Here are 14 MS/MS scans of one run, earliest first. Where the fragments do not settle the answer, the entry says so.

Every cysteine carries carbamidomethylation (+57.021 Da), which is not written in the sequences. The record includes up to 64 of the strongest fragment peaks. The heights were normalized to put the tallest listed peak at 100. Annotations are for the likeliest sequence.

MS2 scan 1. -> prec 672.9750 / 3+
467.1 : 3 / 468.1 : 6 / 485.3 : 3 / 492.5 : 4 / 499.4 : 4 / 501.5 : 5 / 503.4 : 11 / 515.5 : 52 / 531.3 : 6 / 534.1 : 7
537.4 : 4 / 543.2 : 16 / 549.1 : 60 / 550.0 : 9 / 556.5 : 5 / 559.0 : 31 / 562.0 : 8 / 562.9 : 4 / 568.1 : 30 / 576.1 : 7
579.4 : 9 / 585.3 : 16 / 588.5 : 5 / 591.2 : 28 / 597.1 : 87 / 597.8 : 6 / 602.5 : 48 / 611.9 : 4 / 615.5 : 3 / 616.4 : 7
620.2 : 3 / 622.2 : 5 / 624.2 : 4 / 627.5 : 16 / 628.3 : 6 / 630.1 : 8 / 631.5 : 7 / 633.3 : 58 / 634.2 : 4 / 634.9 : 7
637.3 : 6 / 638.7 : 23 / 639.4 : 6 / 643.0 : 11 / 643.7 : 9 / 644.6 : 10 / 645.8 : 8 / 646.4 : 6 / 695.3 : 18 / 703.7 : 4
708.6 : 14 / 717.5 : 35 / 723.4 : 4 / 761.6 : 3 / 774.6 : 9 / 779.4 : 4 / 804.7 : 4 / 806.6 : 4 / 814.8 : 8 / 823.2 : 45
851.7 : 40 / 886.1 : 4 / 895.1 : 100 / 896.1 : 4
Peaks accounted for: 503.4 is y5 | 631.5 is y6 | 515.5 is y10²⁺ | 559.0 is y11²⁺ | 602.5 is y12²⁺ | 717.5 is y14²⁺ | 774.6 is y15²⁺ | 823.2 is y16²⁺ | 549.1 is y16³⁺ | 851.7 is y17²⁺ | 568.1 is y17³⁺ | 895.1 is y18²⁺ | 597.1 is y18³⁺ | 630.1 is y19³⁺ | 695.3 is b7-H2O
Peptide: EVSGPNETSSPGS(+27.99)EKPSGSR
How sure: 0.50
Lower-ranked matches: EVSGPNETSSPGSEKPS(+27.99)GSR [0.10]; EVSGPNETSSPGSEKPSGS(+27.99)R [0.10]; EVSGPNETSS(+27.99)PGSEKPSGSR [0.10]
Same sequence; the site is what is uncertain.

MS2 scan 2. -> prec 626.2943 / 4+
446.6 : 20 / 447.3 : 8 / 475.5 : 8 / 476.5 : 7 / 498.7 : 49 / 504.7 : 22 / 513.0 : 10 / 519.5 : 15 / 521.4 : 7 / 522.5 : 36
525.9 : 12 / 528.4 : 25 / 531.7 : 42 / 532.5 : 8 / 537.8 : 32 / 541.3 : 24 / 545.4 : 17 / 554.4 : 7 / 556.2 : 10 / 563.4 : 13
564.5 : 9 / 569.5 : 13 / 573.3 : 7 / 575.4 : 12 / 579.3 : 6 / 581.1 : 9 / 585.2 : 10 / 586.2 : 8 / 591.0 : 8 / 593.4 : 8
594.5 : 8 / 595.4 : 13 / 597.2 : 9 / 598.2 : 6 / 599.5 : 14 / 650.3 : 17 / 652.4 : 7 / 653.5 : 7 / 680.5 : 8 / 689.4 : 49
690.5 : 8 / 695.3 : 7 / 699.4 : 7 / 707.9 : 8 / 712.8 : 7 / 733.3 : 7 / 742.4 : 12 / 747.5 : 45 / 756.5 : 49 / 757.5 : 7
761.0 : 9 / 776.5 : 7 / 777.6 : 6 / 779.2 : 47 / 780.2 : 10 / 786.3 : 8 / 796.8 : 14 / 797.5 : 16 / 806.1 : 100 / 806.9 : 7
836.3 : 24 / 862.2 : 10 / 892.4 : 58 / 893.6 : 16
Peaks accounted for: 650.3 is y5 | 779.2 is y6 | 892.4 is y7 | 597.2 is y10²⁺ | 712.8 is b12²⁺ | 756.5 is b13²⁺ | 806.1 is b14²⁺ | 537.8 is b14³⁺ | 780.2 is y6 iso1
Peptide: HELKNRDVEMGN(+0.98)SVIEENEMK
How sure: 0.75
Lower-ranked matches: HELKN(+0.98)RDVEMGNSVIEENEMK [0.15]
Same sequence; the site is what is uncertain.

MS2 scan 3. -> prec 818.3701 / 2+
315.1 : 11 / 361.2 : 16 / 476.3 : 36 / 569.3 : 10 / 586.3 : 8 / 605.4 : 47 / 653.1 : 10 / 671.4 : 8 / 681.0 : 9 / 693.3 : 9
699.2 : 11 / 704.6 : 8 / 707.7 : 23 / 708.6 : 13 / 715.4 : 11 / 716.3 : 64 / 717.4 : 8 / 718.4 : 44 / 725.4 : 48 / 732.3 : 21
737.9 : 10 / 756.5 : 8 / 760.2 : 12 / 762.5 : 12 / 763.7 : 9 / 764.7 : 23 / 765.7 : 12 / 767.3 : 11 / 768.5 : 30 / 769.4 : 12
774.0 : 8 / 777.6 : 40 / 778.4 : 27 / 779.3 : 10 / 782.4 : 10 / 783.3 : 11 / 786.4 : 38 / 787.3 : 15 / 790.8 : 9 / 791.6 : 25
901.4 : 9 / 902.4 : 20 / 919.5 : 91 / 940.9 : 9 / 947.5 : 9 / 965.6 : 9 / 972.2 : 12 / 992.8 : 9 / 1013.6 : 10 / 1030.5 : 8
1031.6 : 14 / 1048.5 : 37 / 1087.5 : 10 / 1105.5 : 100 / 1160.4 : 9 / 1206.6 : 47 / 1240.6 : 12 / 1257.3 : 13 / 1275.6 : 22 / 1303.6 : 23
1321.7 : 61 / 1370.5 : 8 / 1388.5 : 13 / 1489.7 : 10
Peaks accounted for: 361.2 is y3 | 476.3 is y4 | 605.4 is y5 | 718.4 is y6 | 919.5 is y8 | 1048.5 is y9 | 1105.5 is y10 | 1206.6 is y11 | 1321.7 is y12 | 725.4 is y13²⁺ | 315.1 is b3 | 1160.4 is b11 | 1275.6 is b12 | 1388.5 is b13 | 1489.7 is b14 | 1030.5 is y9-H2O | 1087.5 is y10-H2O | 1303.6 is y12-H2O | 716.3 is y13-H2O²⁺ | 699.2 is b7-H2O | 901.4 is b9-NH3 | 1031.6 is y9-NH3 or b10
Peptide: GEQS(+27.99)TGENSLEDLTK
How sure: 0.85
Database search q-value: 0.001

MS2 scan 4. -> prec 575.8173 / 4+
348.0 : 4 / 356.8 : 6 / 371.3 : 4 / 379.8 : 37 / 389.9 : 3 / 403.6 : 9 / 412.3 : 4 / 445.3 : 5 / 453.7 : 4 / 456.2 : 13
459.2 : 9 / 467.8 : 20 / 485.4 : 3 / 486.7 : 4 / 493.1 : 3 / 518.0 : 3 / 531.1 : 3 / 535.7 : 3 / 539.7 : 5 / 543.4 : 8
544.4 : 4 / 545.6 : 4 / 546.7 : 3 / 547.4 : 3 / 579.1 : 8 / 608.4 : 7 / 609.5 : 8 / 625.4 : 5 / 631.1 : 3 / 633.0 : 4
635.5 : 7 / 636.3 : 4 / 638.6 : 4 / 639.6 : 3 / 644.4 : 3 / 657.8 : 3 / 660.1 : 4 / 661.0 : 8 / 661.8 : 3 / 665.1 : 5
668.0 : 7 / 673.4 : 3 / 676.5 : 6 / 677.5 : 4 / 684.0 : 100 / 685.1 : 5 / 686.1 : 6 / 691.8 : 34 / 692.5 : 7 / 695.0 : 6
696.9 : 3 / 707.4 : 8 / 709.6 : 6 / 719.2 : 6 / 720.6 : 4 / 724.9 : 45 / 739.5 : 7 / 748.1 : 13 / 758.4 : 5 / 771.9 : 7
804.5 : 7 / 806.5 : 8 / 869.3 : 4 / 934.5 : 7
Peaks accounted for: 758.4 is y6 | 379.8 is y6²⁺ | 579.1 is y10²⁺ | 684.0 is y12²⁺ | 748.1 is y13²⁺ | 691.8 is y19³⁺ | 724.9 is y20³⁺ | 806.5 is b8 | 403.6 is b8²⁺ | 934.5 is b9 | 467.8 is b9²⁺ | 456.2 is y4-H2O or y12³⁺
Peptide: KVAAGHELQPLAIVDQRPSS(+27.99)R
How sure: 0.45
Lower-ranked matches: KVAAGHELQPLAIVDQRPS(+27.99)SR [0.45]
Same sequence; the site is what is uncertain.

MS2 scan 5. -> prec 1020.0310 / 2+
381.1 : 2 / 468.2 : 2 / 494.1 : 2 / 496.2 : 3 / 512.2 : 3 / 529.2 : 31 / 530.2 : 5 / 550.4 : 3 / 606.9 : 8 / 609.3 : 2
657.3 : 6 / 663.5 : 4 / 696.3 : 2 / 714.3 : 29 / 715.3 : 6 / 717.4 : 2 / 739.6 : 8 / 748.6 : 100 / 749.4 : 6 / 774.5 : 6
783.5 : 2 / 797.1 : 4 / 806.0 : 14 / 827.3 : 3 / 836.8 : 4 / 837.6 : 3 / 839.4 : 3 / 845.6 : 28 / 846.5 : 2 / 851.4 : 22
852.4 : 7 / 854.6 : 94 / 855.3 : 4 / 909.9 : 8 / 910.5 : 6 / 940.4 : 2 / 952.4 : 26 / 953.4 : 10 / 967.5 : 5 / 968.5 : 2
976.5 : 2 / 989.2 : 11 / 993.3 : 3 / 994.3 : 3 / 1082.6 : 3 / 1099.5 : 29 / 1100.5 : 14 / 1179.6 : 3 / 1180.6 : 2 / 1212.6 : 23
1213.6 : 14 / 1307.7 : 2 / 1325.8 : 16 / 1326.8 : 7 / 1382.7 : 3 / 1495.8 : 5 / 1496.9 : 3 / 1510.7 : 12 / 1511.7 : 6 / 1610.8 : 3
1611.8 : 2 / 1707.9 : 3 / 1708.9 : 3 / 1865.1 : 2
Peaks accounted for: 529.2 is y4 | 657.3 is y5 | 851.4 is y7 | 952.4 is y8 | 1099.5 is y9 | 550.4 is y9²⁺ | 1212.6 is y10 | 606.9 is y10²⁺ | 1325.8 is y11 | 1495.8 is y13 | 748.6 is y13²⁺ | 1610.8 is y14 | 806.0 is y14²⁺ | 854.6 is y15²⁺ | 827.3 is b8 | 940.4 is b9 | 1382.7 is b13 | 1510.7 is b14 | 512.2 is y4-NH3 | 1082.6 is y9-NH3 | 845.6 is y15-H2O²⁺ | 909.9 is y16-H2O²⁺ | 714.3 is y6 or b7 | 530.2 is y4 iso1 | 852.4 is y7 iso1 | 953.4 is y8 iso1 | 1100.5 is y9 iso1 | 1213.6 is y10 iso1 | 1326.8 is y11 iso1 | 1496.9 is y13 iso1 | 1511.7 is b14 iso1 | 1611.8 is y14 iso1
Peptide: TTEPN(+0.98)GLILFTHGKPQER
How sure: 0.98
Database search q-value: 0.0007

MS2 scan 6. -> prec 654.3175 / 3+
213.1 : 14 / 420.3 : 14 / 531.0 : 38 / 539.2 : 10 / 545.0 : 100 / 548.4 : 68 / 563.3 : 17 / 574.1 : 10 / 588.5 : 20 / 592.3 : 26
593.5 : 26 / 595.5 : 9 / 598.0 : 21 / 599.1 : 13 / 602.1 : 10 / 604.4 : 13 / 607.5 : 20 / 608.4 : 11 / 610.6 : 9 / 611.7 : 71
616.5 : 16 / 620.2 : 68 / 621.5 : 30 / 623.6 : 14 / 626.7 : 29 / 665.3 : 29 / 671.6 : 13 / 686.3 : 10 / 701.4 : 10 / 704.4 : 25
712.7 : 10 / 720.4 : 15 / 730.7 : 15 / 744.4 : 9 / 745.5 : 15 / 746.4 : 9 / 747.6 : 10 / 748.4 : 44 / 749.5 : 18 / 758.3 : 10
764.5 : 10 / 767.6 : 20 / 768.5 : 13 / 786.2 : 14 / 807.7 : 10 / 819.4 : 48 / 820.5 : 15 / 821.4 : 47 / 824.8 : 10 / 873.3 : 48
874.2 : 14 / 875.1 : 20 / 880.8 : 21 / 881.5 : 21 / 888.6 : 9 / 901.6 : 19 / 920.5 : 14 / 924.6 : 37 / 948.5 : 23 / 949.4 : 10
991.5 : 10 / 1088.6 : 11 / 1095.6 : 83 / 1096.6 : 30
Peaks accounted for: 563.3 is y4 | 620.2 is y5 | 748.4 is y6 | 991.5 is y8 | 1088.6 is y9 | 545.0 is y9²⁺ | 588.5 is y10²⁺ | 767.6 is y13²⁺ | 880.8 is y15²⁺ | 924.6 is y16²⁺ | 786.2 is b7 | 873.3 is b8 | 607.5 is b11²⁺ | 671.6 is b12²⁺ | 749.5 is y6 iso1 | 874.2 is b8 iso1
Peptide: ISVKPTCSPGWQGWS(+27.99)SR
How sure: 0.45
Lower-ranked matches: ISVKPTCSPGWQGWSS(+27.99)R [0.45]
Same sequence; the site is what is uncertain.

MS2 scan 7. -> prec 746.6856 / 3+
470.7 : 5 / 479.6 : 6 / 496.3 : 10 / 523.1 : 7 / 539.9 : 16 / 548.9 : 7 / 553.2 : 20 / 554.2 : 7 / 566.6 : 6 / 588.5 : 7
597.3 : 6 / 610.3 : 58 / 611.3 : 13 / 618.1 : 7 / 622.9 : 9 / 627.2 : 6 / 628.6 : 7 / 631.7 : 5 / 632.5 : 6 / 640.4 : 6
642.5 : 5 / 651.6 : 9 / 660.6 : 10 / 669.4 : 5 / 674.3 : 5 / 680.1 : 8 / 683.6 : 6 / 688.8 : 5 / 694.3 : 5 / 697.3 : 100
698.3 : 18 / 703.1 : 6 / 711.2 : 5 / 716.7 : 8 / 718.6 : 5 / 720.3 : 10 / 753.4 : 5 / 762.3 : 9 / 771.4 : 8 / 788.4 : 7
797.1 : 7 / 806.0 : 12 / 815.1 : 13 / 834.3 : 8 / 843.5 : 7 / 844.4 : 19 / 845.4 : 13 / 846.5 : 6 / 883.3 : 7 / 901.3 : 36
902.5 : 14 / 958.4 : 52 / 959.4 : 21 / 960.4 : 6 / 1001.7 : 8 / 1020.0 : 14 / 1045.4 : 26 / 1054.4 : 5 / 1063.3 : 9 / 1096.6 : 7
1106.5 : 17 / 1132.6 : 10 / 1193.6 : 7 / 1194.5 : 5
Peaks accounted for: 496.3 is y4 | 553.2 is y5 | 610.3 is y6 | 697.3 is y7 | 844.4 is y8 | 901.3 is y9 | 958.4 is y10 | 1045.4 is y11 | 1132.6 is y12 | 640.4 is y13²⁺ | 1063.3 is y23²⁺ | 788.4 is b8 | 1106.5 is b12 | 1193.6 is b13 | 597.3 is b13²⁺ | 815.1 is b18²⁺ | 843.5 is b19²⁺ | 762.3 is b17-H2O²⁺ | 806.0 is b18-H2O²⁺ | 771.4 is b17²⁺ or b8-NH3 | 554.2 is y5 iso1 | 611.3 is y6 iso1 | 698.3 is y7 iso1 | 1194.5 is b13 iso1
Peptide: ISSS(+27.99)KGSLGGGFSSGGFSGGSFSR
How sure: 0.20
Lower-ranked matches: ISS(+27.99)SKGSLGGGFSSGGFSGGSFSR [0.20]; IS(+27.99)SSKGSLGGGFSSGGFSGGSFSR [0.20]; ISSSKGS(+27.99)LGGGFSSGGFSGGSFSR [0.15]
Same sequence; the site is what is uncertain.

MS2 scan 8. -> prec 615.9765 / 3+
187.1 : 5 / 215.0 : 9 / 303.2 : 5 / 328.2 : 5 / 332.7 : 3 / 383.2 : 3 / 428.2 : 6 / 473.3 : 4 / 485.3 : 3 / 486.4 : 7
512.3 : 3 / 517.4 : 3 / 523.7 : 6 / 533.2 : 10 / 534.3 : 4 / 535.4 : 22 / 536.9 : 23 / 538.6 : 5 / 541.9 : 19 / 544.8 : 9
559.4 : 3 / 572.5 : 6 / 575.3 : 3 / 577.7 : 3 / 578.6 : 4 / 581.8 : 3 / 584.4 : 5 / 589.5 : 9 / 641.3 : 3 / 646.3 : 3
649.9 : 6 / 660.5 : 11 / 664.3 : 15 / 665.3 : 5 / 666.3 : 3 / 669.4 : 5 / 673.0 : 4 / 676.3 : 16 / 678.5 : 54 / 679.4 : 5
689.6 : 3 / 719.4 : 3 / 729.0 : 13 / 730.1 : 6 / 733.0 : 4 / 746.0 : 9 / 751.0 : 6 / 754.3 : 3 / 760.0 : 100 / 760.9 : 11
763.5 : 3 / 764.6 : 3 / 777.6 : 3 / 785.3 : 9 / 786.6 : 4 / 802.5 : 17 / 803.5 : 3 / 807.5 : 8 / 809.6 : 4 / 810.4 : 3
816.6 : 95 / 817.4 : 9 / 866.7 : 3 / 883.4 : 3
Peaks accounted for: 303.2 is y2 | 533.2 is y4 | 664.3 is y5 | 660.5 is y11²⁺ | 729.0 is y12²⁺ | 802.5 is y13²⁺ | 641.3 is b5 | 754.3 is b6 | 883.4 is b7 | 215.0 is a2 | 535.4 is b9²⁺ or y13³⁺ | 534.3 is y4 iso1 | 665.3 is y5 iso1
Peptide: LEFHNIET(+27.99)GIMTEKR
How sure: 0.85
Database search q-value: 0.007

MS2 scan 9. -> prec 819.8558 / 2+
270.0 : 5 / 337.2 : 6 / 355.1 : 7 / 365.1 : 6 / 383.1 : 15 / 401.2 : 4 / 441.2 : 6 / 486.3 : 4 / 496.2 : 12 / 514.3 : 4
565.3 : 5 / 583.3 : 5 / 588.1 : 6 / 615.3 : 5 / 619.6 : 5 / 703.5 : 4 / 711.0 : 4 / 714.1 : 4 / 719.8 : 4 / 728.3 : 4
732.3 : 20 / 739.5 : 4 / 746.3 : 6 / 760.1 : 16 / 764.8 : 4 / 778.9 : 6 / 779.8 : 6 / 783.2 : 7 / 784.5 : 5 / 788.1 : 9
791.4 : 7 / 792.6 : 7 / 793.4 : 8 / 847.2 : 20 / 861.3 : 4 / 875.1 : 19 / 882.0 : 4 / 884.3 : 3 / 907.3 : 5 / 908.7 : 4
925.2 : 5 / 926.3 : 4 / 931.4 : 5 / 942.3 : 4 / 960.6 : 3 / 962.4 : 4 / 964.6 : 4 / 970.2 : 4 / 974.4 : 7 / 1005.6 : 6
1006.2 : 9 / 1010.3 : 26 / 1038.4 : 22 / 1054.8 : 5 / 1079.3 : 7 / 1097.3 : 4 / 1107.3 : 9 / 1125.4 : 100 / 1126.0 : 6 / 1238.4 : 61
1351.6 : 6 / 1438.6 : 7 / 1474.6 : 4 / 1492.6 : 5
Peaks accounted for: 441.2 is y3 | 732.3 is y6 | 847.2 is y7 | 1010.3 is y8 | 1125.4 is y9 | 1238.4 is y10 | 1351.6 is y11 | 1438.6 is y12 | 719.8 is y12²⁺ | 401.2 is b4 | 514.3 is b5 | 907.3 is b8 | 1107.3 is y9-H2O | 270.0 is b3-H2O | 383.1 is b4-H2O | 496.2 is b5-H2O | 1474.6 is b13-H2O | 486.3 is a5
Peptide: EASILS(+27.99)YDGSM(+15.99)YMK
How sure: 0.65
Lower-ranked matches: EASILSYDGS(+27.99)M(+15.99)YMK [0.05]
Same sequence; the site is what is uncertain.

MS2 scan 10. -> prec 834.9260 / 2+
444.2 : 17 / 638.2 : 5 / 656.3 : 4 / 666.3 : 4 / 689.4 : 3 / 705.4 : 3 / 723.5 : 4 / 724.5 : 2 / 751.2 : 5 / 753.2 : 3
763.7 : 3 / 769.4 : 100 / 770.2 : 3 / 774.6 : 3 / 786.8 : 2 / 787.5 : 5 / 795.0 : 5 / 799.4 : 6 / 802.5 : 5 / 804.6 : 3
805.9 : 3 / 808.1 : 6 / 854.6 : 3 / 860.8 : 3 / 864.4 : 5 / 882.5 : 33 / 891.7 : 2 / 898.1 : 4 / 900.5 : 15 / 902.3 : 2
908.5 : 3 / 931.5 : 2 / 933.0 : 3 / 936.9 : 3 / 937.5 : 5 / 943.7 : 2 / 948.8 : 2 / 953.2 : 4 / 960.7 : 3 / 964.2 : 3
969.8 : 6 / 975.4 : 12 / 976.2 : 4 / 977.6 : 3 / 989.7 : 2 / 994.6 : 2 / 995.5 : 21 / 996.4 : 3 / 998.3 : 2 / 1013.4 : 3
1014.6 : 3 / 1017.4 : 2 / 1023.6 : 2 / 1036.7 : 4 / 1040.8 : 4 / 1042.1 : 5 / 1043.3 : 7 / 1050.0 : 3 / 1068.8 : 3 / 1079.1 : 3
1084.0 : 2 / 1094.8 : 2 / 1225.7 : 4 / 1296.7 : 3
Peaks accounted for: 444.2 is y4 | 769.4 is y7 | 882.5 is y8 | 995.5 is y9 | 1296.7 is y12 | 900.5 is b9 | 1225.7 is b12 | 864.4 is y8-H2O | 977.6 is y9-H2O | 656.3 is b7-H2O | 770.2 is y7 iso1 | 996.4 is y9 iso1
Peptide: EAATS(+27.99)SVLLPLDPGDR
How sure: 0.15
Lower-ranked matches: EAATSS(+27.99)VLLPLDPGDR [0.15]; (+27.99)-EAATSSVLLPLDPGDR [0.10]
Same sequence; the site is what is uncertain.

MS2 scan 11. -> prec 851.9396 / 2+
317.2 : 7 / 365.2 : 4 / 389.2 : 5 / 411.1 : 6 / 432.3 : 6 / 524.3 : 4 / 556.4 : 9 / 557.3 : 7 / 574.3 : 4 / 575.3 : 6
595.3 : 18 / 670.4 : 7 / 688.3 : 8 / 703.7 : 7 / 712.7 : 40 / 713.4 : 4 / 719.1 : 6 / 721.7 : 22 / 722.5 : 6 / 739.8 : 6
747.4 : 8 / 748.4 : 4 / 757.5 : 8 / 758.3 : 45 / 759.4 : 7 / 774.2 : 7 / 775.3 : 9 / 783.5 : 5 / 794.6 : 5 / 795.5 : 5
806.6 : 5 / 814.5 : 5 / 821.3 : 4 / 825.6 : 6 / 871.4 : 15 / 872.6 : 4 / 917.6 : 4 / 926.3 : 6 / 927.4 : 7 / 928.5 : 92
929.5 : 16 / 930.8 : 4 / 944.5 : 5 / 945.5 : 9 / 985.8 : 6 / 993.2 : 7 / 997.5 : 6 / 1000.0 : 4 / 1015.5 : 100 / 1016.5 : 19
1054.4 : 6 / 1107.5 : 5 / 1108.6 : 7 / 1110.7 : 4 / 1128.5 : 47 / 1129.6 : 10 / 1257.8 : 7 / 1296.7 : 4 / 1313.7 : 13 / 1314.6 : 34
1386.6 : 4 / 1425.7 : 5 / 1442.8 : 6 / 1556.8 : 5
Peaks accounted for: 317.2 is y3 | 432.3 is y4 | 595.3 is y5 | 758.3 is y6 | 871.4 is y7 | 928.5 is y8 | 1015.5 is y9 | 1128.5 is y10 | 1257.8 is y11 | 1314.6 is y12 | 721.7 is y13²⁺ | 795.5 is y14²⁺ | 389.2 is b3 | 575.3 is b5 | 688.3 is b6 | 775.3 is b7 | 945.5 is b9 | 1108.6 is b10 | 1386.6 is b12 | 1556.8 is b14 | 997.5 is y9-H2O | 670.4 is b6-H2O | 757.5 is b7-H2O | 814.5 is b8-H2O | 927.4 is b9-H2O | 747.4 is a7 | 759.4 is y6 iso1 | 929.5 is y8 iso1 | 1016.5 is y9 iso1 | 1129.6 is y10 iso1
Peptide: LFQGQ(+0.98)LSGLYYDGLK
How sure: 0.95
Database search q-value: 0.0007

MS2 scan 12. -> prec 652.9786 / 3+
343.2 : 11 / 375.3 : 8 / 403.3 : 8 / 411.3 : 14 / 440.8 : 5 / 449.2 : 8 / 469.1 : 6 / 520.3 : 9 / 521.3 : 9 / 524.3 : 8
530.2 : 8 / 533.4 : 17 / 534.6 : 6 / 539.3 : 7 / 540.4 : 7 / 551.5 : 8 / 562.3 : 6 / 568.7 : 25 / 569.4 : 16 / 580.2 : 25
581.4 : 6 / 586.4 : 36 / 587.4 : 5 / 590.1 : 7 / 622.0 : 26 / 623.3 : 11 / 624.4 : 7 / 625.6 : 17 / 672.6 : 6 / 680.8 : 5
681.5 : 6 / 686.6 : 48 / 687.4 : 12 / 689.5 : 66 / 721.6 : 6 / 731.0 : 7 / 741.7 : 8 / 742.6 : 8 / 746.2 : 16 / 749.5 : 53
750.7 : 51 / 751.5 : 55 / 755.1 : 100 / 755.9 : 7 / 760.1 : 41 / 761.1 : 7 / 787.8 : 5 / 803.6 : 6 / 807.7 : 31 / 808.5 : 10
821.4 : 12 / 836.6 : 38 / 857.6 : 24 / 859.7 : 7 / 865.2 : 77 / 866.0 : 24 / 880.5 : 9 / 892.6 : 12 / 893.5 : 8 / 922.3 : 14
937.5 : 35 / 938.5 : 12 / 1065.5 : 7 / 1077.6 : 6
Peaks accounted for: 586.4 is y5 | 749.5 is y6 | 375.3 is y6²⁺ | 880.5 is y7 | 440.8 is y7²⁺ | 937.5 is y8 | 1065.5 is y9 | 533.4 is y9²⁺ | 568.7 is y10²⁺ | 625.6 is y11²⁺ | 689.5 is y13²⁺ | 755.1 is y14²⁺ | 836.6 is y15²⁺ | 449.2 is b4 | 580.2 is b5 | 821.4 is b8 | 892.6 is b9 | 1077.6 is b11 | 539.3 is b11²⁺ | 686.6 is b13²⁺ | 857.6 is b16²⁺ | 562.3 is b5-H2O | 623.3 is a6 | 587.4 is y5 iso1 | 893.5 is b9 iso1 | 938.5 is y8 iso1
Peptide: GDLYMAGLAQGMYS(+27.99)NLPK
How sure: 0.85
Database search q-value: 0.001

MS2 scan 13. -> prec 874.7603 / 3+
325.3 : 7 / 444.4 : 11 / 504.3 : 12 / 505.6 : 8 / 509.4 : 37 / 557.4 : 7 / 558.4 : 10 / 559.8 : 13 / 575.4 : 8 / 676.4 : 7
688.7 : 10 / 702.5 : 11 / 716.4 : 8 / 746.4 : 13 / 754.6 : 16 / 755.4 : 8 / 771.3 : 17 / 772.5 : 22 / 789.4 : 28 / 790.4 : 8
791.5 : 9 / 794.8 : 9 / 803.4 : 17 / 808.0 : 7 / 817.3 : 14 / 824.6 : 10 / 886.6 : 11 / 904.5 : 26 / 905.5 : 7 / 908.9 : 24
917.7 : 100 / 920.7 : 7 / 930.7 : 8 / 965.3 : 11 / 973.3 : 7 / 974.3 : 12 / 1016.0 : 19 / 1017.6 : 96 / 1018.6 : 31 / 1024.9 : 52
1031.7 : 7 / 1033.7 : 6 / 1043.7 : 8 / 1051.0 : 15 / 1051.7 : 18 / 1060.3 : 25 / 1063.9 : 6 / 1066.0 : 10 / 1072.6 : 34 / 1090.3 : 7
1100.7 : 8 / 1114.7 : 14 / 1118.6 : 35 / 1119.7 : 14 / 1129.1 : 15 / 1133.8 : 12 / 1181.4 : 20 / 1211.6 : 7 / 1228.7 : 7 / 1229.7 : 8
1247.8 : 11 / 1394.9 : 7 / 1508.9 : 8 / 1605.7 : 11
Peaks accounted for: 444.4 is y4 | 557.4 is y5 | 791.5 is y7 | 920.7 is y8 | 1017.6 is y9 | 509.4 is y9²⁺ | 1118.6 is y10 | 559.8 is y10²⁺ | 1247.8 is y11 | 1394.9 is y12 | 1508.9 is y13 | 917.7 is y16²⁺ | 974.3 is y17²⁺ | 1024.9 is y18²⁺ | 1060.3 is y19²⁺ | 504.3 is b4 | 575.4 is b5 | 676.4 is b6 | 789.4 is b7 | 904.5 is b8 | 1114.7 is b10 | 1228.7 is b11 | 688.7 is b12²⁺ | 1605.7 is b14 | 803.4 is b14²⁺ | 1033.7 is b18²⁺ | 1090.3 is b19²⁺ | 1133.8 is b20²⁺ | 702.5 is y6-H2O | 771.3 is b7-H2O | 772.5 is b7-NH3 | 1211.6 is b11-NH3 | 1181.4 is b21-H2O²⁺ | 1229.7 is b22-H2O²⁺ or y11-H2O | 790.4 is b7 iso1 | 905.5 is b8 iso1 | 1018.6 is y9 iso1 | 1119.7 is y10 iso1
Peptide: CEN(+0.98)VATLDPINFETPEAYISLPK
How sure: 0.95
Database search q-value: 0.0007

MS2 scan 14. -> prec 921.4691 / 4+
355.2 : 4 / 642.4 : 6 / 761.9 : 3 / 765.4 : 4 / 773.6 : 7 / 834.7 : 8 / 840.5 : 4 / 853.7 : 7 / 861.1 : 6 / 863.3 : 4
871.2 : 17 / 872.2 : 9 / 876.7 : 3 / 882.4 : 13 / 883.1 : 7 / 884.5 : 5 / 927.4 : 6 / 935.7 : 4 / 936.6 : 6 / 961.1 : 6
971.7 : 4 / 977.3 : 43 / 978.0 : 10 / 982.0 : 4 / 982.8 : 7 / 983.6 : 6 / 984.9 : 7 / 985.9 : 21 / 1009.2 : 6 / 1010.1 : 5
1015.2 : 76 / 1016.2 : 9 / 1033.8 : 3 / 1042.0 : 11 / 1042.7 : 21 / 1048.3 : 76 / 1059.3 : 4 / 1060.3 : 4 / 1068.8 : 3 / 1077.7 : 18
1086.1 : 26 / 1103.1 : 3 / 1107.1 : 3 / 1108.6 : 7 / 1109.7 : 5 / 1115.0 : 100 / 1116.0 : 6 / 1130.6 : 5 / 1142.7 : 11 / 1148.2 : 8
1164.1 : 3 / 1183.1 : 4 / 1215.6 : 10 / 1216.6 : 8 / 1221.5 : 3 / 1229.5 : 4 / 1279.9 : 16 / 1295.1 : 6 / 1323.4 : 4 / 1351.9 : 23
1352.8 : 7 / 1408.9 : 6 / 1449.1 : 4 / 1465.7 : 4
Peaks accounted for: 773.6 is y13²⁺ | 871.2 is y15²⁺ | 985.9 is y17²⁺ | 1042.0 is y18²⁺ | 1077.7 is y19²⁺ | 1215.6 is y21²⁺ | 1279.9 is y23²⁺ | 1323.4 is y24²⁺ | 882.4 is y24³⁺ | 1351.9 is y25²⁺ | 977.3 is y27³⁺ | 1015.2 is y28³⁺ | 1048.3 is y29³⁺ | 1115.0 is y31³⁺
Peptide: NGAVSLVINLGSGAFEALVEPVN(+0.98)GKFNDNAWHDVK
How sure: 0.60
Lower-ranked matches: NGAVSLVINLGSGAFEALVEPVNGKFN(+0.98)DNAWHDVK [0.20]
Same sequence; the site is what is uncertain.

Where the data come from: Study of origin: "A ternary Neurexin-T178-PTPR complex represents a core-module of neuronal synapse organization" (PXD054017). The study covers Mus musculus and Rattus norvegicus. Sample details: material: brain membrane fraction; treatment: affinity purification with anti-NRX3; method: Orbitrap Elite, CID top10. Proteolytic enzyme: trypsin. MS2 resolution: low (0.5 m/z tolerance).